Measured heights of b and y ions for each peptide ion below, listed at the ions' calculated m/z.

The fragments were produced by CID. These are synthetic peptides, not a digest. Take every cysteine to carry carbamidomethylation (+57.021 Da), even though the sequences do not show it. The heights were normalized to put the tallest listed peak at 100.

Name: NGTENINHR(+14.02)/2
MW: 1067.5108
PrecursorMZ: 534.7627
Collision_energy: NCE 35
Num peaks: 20
172.072 5 b2
189.135 13 y1
273.119 7 b3
277.164 3 y4^2
326.194 20 y2
334.185 5 y5^2
398.707 19 y6^2
402.162 6 b4
440.236 100 y3
440.699 12 b8^2
449.230 48 y7^2
477.741 43 y8^2
516.205 52 b5
553.320 24 y4
629.289 9 b6
667.363 52 y5
743.332 3 b7
796.406 50 y6
880.391 13 b8
897.454 8 y7

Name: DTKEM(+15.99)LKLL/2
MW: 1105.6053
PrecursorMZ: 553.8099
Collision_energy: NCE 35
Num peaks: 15
217.082 3 b2
245.186 12 y2
373.281 5 y3
445.773 17 y7^2
474.219 11 b4
486.365 3 y4
488.263 50 b8^2
496.296 100 y8^2
621.255 3 b5
633.400 4 y5
734.339 11 b6
762.443 10 y6
862.434 25 b7
890.538 3 y7
975.518 2 b8

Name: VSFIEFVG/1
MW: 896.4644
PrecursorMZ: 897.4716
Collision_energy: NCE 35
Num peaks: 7
447.260 2 b4
451.219 2 y4
564.303 1 y5
576.303 8 b5
711.371 1 y6
723.371 56 b6
822.440 100 b7

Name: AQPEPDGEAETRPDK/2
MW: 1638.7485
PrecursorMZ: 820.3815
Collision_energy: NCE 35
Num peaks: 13
359.193 1 y3
426.198 2 b4
607.786 17 y11^2
616.341 5 y5
720.834 100 y13^2
745.384 1 y6
747.329 4 b14^2
1002.485 10 y9
1024.422 2 b10
1214.565 18 y11
1281.571 2 b12
1440.660 16 y13
1493.650 2 b14

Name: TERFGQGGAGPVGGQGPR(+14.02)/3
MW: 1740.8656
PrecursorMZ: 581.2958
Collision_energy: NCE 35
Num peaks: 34
231.098 2 b2
286.187 4 y2
343.209 15 y3
387.199 6 b3
391.219 100 y8^2
419.730 67 y9^2
452.717 12 b9^2
455.249 10 y10^2
471.267 10 y4
481.228 26 b10^2
483.759 6 y11^2
512.270 10 y12^2
528.289 42 y5
529.754 12 b11^2
534.267 3 b4
585.310 38 y6
591.289 2 b5
604.810 4 y14^2
607.799 20 b13^2
636.310 5 b14^2
678.344 10 y15^2
684.379 12 y7
700.339 13 b15^2
719.347 9 b6
728.850 5 b16^2
756.395 10 y16^2
776.369 4 b7
777.376 2 b17^2
781.432 43 y8
833.390 5 b8
838.453 17 y9
904.427 31 b9
909.490 2 y10
961.449 45 b10

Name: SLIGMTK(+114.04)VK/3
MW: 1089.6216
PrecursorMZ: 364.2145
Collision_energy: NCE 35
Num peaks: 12
147.113 2 y1
201.123 17 b2
246.181 3 y2
295.187 1 y4^2
314.207 3 b3
389.218 11 y6^2
423.231 2 b7^2
445.760 100 y7^2
488.319 11 y3
502.269 2 b5
589.367 2 y4
777.429 1 y6

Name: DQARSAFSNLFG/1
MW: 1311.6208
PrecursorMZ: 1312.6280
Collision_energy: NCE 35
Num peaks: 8
471.231 2 b4
776.369 1 b7
977.444 3 b9
998.505 2 y9
1069.542 6 y10
1090.528 3 b10
1197.601 100 y11
1237.596 6 b11

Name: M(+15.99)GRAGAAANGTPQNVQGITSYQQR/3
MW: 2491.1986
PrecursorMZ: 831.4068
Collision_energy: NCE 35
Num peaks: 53
303.178 3 y2
316.153 1 b7^2
341.169 2 y5^2
431.236 11 y3
432.202 4 b4
437.203 1 b10^2
487.727 5 b11^2
489.224 2 b5
536.254 3 b12^2
540.775 7 y9^2
560.261 4 b6
590.309 3 y10^2
594.299 20 y4
600.283 3 b13^2
631.298 4 b7
647.331 2 y11^2
657.304 12 b14^2
681.331 24 y5
702.335 8 b8
706.839 53 b15^2
711.360 5 y12^2
759.887 100 y13^2
770.868 36 b16^2
782.379 57 y6
799.379 15 b17^2
810.410 32 y14^2
816.378 13 b9
838.921 9 y15^2
855.921 9 b18^2
873.400 4 b10
895.463 11 y7
906.445 14 b19^2
931.461 4 y17^2
949.961 3 b20^2
952.485 42 y8
966.980 3 y18^2
974.447 49 b11
1002.498 2 y19^2
1031.009 2 y20^2
1031.492 12 b21^2
1066.528 2 y21^2
1080.543 34 y9
1095.521 5 b22^2
1144.578 2 y22^2
1159.551 7 b23^2
1173.089 1 y23^2
1179.612 3 y10
1199.559 2 b13
1293.655 4 y11
1313.602 1 b14
1412.670 3 b15
1421.713 1 y12
1518.766 6 y13

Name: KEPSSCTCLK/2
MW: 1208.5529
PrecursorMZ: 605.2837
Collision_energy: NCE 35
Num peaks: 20
258.145 6 b2
260.197 2 y2
355.198 1 b3
420.228 2 y3
428.189 2 y7^2
442.230 1 b4
475.689 1 b8^2
476.715 26 y8^2
521.275 5 y4
529.262 2 b5
532.231 4 b9^2
541.236 5 y9^2
681.306 4 y5
689.292 1 b6
768.338 5 y6
855.370 4 y7
950.371 3 b8
952.423 100 y8
1063.455 10 b9
1081.465 16 y9

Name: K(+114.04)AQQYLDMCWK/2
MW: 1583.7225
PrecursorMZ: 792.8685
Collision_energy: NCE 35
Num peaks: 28
314.182 38 b2
333.192 20 y2
367.185 2 b5^2
423.727 5 b6^2
426.691 2 y6^2
442.241 36 b3
493.223 42 y3
508.222 1 y7^2
546.761 1 b8^2
570.299 23 b4
572.252 2 y8^2
624.263 100 y4
626.776 17 b9^2
636.281 3 y9^2
671.800 2 y10^2
719.816 7 b10^2
733.363 36 b5
739.290 96 y5
846.447 44 b6
852.374 78 y6
961.474 65 b7
1015.438 81 y7
1092.514 32 b8
1143.496 54 y8
1252.545 23 b9
1271.555 76 y9
1342.592 16 y10
1438.624 18 b10

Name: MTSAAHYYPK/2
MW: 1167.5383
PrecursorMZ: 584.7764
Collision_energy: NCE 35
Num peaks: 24
233.095 14 b2
244.166 29 y2
320.127 2 b3
354.179 4 y5^2
381.666 2 b7^2
389.698 6 y6^2
391.165 4 b4
407.229 29 y3
425.216 3 y7^2
462.202 7 b5
463.197 2 b8^2
468.732 100 y8^2
511.724 5 b9^2
519.256 57 y9^2
570.292 37 y4
599.261 15 b6
707.351 47 y5
762.324 31 b7
778.388 42 y6
849.425 24 y7
925.387 82 b8
936.457 81 y8
1022.440 7 b9
1037.505 25 y9

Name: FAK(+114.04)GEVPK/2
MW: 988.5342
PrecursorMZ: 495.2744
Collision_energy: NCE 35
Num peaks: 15
147.113 3 y1
219.113 15 b2
244.166 66 y2
343.234 24 y3
386.222 64 y6^2
421.740 35 y7^2
461.251 67 b3
472.277 7 y4
518.272 3 b4
529.298 100 y5
647.315 17 b5
746.383 76 b6
771.436 62 y6
842.473 11 y7
843.436 9 b7

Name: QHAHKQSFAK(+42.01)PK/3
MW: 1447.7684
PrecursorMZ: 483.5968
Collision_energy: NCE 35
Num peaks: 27
147.113 2 y1
169.085 1 b3^2
237.614 2 b4^2
244.166 35 y2
266.125 8 b2
301.662 8 b5^2
316.692 4 y5^2
337.162 8 b3
360.208 5 y6^2
365.691 5 b6^2
409.207 2 b7^2
414.271 17 y3
424.237 28 y7^2
474.221 44 b4
485.308 26 y4
488.285 82 y8^2
518.260 2 b9^2
556.814 62 y9^2
592.333 100 y10^2
602.316 7 b5
603.312 7 b10^2
632.377 43 y5
651.839 19 b11^2
660.862 11 y11^2
719.409 87 y6
847.467 38 y7
975.562 1 y8

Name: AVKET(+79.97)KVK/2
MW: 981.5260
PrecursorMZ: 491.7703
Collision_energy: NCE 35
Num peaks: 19
147.113 11 y1
171.113 13 b2
246.181 10 y2
278.149 2 y4^2
299.208 9 b3
305.136 2 b5^2
342.670 4 y5^2
369.183 7 b6^2
374.276 25 y3
406.717 100 y6^2
418.717 5 b7^2
428.250 39 b4
456.252 24 y7^2
555.290 19 y4
609.264 8 b5
684.333 23 y5
737.359 12 b6
812.428 28 y6
836.428 34 b7